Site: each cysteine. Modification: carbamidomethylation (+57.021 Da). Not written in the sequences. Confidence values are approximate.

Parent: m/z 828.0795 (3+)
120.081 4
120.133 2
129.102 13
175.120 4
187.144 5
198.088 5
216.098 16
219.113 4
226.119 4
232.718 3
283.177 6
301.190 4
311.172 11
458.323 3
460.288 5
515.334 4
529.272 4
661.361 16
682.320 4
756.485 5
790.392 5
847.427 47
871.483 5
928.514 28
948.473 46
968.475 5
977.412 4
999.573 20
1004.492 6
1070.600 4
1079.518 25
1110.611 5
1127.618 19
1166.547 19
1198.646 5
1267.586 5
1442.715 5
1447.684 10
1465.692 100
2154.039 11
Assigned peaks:
* 175.120 = y_1 +R
* 460.288 = y_4 +SVV
* 661.361 = y_6 +SN
* 847.427 = y_8 +GE
* 948.473 = y_9 +T
* 1079.518 = y_10 +M
* 1166.547 = y_11 +S
* 1267.586 = y_12 +T
* 1465.692 = y_14 +PT
* 968.475 = y_18++
* 2154.039 = y_20 +FA
* 216.098 = b_3 +GAS
* 1447.684 = y_14-H2O
* 198.088 = b_3-H2O
* 311.172 = b_4-H2O
* 529.272 = b_6-H2O
* 219.113 = internal FA
* 120.081 = immonium F
Assignment: GASLFALDNKPTTSMTGESNSVVR 0.99
Modified residues: none
Chemical formula: C104H172N30O38S
Calculated mass: 2481.2170 Da
Precursor error: -0.1 ppm
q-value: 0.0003
Species: Trichoplusia ni

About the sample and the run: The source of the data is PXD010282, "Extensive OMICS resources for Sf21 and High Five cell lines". The study covers Spodoptera frugiperda and Trichoplusia ni. Conditions of this sample: strain: High Five; material: cells; extract: tryptic peptides, high pH reversed-phase prefractionated; method: MaxQuant Andromeda peak list, HCD FTMS. The proteins had been digested by trypsin. Fragments with a clear isotope pattern were recalculated as singly charged ions.